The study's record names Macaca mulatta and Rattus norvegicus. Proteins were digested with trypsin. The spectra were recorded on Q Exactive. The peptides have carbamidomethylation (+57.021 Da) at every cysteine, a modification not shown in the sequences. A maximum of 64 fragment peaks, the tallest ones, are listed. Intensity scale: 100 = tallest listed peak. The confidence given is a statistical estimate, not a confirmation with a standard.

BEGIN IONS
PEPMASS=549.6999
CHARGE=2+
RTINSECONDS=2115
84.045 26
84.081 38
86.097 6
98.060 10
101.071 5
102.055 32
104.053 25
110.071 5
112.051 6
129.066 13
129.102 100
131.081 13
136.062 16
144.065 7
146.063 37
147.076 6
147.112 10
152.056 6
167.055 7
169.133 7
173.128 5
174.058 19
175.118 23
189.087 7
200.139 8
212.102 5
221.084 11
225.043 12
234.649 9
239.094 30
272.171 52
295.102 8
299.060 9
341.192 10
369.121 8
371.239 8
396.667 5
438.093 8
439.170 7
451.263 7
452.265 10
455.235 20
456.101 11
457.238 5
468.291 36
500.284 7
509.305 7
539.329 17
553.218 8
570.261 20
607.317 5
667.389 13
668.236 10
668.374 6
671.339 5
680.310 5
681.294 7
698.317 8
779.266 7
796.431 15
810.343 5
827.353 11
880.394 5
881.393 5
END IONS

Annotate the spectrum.
84.045 is imm(E-H2O), 101.071 is imm(Q), 102.055 is imm(E), 104.053 is imm(M), 146.063 is a1, 174.058 is b1, 175.118 is y1, 272.171 is y2, 341.192 is y3-H3PO4, 439.170 is y3, 455.235 is y4-H3PO4, 570.261 is y5-H3PO4, 668.236 is y5, 698.317 is y6-H3PO4, 779.266 is y6-NH3

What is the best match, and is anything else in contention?
[+42.0106]-MEQDNS[+79.9663]PR, secure, 99%